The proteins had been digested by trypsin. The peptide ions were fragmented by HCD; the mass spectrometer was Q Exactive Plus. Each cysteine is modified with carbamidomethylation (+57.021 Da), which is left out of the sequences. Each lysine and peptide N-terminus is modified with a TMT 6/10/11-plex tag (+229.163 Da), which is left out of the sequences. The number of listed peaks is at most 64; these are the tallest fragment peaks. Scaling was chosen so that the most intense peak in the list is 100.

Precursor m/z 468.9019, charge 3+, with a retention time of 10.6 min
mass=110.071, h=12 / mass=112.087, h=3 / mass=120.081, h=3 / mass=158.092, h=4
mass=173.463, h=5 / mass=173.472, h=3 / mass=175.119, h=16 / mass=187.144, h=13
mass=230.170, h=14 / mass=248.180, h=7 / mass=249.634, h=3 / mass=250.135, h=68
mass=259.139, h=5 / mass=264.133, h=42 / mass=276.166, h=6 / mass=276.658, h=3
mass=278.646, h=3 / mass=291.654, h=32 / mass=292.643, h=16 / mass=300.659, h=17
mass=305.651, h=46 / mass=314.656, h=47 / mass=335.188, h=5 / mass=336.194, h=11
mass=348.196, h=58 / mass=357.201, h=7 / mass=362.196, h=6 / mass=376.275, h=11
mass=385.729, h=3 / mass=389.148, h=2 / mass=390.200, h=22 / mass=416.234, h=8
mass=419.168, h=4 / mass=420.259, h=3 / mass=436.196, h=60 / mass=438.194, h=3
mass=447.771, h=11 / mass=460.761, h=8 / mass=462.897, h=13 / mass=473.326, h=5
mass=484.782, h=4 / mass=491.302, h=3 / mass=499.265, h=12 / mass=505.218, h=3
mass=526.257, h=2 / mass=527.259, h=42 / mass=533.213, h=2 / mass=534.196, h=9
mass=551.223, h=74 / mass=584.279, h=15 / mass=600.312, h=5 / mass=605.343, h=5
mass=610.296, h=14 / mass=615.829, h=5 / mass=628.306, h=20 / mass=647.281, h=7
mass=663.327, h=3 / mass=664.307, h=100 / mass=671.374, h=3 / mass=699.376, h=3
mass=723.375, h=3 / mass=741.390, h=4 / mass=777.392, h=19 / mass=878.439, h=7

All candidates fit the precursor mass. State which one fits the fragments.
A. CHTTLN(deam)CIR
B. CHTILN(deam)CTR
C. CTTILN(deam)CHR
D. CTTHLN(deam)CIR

B - CHTILN(deam)CTR. Ion matches (b and y): 8 for A, 13 for B, 2 for C and 2 for D.

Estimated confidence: almost certain, 99%
Identified fragments: y1 +R 175.119 | y2 +T 276.166 | y3 +C 436.196 | y4 +N(deam) 551.223 | y5 +L 664.307 | y6 +I 777.392 | y7 +T 878.439 | b1 +C 390.200 | b2 +H 527.259 | b2++ 264.133 | b3 +T 628.306 | b3++ 314.656 | b4 +I 741.390 | y1-NH3 158.092 | y2-NH3 259.139 | y3-NH3 419.168 | y4-H2O 533.213 | y4-NH3 534.196 | y5-NH3 647.281 | b3-H2O 610.296 | b3-H2O++ 305.651 | b4-H2O 723.375 | b4-H2O++ 362.196 | a2 499.265 | a3 600.312 | prec-H2O+++ 462.897 | int LN(deam)C 389.148 | imm. H 110.071 | imm. R-NH3 112.087 | intact tag 230.170